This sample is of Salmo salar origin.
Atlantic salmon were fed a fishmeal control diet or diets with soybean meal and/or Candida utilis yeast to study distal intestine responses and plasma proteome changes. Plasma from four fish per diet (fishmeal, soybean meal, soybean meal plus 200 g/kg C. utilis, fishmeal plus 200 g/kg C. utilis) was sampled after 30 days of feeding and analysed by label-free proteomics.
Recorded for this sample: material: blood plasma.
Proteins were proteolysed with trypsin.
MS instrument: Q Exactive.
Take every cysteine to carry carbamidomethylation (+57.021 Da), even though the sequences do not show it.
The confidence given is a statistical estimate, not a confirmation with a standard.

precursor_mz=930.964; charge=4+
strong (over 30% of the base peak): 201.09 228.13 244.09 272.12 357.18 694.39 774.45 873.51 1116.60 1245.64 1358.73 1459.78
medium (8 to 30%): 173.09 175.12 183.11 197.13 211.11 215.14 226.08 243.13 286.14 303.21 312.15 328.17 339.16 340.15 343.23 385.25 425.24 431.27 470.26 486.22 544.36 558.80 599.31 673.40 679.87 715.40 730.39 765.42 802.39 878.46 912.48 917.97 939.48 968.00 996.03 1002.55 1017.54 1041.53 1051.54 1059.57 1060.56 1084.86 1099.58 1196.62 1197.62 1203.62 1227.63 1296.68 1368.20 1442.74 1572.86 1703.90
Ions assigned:
ion	m/z
y1	175.12
y2	303.21
y3	431.27
y4	544.36
y5	673.40
y6	774.45
y7	873.51
y8	1002.55
y9	1116.60
y9++	558.80
y10	1245.64
y11	1358.73
y11++	679.87
y12	1459.78
y12++	730.39
y13	1572.86
y14	1703.90
y15++	917.97
y24++	1368.20
y28+++	1041.53
b2	228.13
b3	357.18
b4	470.26
b5	599.31
y9-NH3	1099.58
y10-H2O	1227.63
y12-NH3	1442.74
b2-NH3	211.11
b3-H2O	339.16
b3-NH3	340.15
IT-H2O internal	197.13
IT internal	215.14
NE-H2O internal	226.08
EL internal	243.13
NE internal	244.09
NELE internal	486.22
Candidate: INELEGNSEGSDDSKIVVMMITLENEVTELQKR, 99%
PTMs: none
Chemical formula: C155H262N42O59S2
Theoretical neutral mass: 3719.8234 Da
Explained intensity: 66%
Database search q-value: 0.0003
Protein match: Leucine-rich repeat-containing protein DDB_G0290503 isoform X1 (LOC106569441, A0ABM3CUI0)
Position in protein: 257-289
Protein's organism: Salmo salar
Observed mass: 3719.827 Da